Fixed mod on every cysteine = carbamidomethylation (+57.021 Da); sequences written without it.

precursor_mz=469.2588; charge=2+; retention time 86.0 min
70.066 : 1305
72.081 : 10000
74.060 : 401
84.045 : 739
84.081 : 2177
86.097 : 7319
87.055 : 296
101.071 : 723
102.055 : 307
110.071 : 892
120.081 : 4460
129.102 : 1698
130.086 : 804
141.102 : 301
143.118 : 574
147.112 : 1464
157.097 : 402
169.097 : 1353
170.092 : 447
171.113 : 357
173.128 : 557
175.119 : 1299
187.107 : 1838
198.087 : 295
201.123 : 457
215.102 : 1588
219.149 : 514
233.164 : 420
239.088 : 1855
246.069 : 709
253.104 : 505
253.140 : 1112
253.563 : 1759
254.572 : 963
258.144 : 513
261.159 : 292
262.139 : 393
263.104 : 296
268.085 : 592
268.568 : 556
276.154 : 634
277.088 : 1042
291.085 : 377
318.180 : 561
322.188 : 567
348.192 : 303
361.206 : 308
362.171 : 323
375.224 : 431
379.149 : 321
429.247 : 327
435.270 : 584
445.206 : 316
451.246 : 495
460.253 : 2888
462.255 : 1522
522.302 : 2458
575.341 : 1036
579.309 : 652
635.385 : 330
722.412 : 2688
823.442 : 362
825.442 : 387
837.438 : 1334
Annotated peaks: [(175.119, "y(1) +R"), (322.188, "y(2) +F"), (435.270, "y(3) +L"), (522.302, "y(4) +S"), (635.385, "y(5) +L"), (722.412, "y(6) +S"), (253.140, "y(4)-NH3^2+"), (198.087, "b(2)-H2O"), (101.071, "a(1)"), (460.253, "precursor-H2O^2+"), (348.192, "internal SLF"), (84.045, "imm(Q-NH3)"), (86.097, "imm(L/I)"), (120.081, "imm(F)")]
ID: QSSLSLFR - secure, 99%
Intensity explained: 35%
Cleavages seen: 6 of 7
Protein match: Laminin subunit alpha-3 (Lama3, Q61789)
Stretches of unproven order: Q1-S2

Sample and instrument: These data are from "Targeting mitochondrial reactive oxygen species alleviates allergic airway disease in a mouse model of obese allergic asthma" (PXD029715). The study's record names Bos taurus and Mus musculus. The study tests whether targeting mitochondrial reactive oxygen species with MitoQuinone alleviates house dust mite induced allergic airway disease in lean (low-fat diet) and obese (high-fat diet) mice. Lung lysates were enriched for cysteine-sulfenylated proteins to profile the airway oxidome across the PBS, HDM and HDM plus MitoQ groups in each diet. Lung lysate with NEM and DCP-Bio1; Neutravidin pull-down of sulfenylated proteins; short SDS-PAGE, in-gel trypsin digestion; EASY-nLC 1200 C18 150 min gradient; Q Exactive Plus DDA Top10 HCD. Recorded for this sample: material: lung tissue; extract: DCP-Bio1 pull-down of cysteine-sulfenylated proteins. Proteins were cut into peptides with trypsin. Instrument = Q Exactive Plus.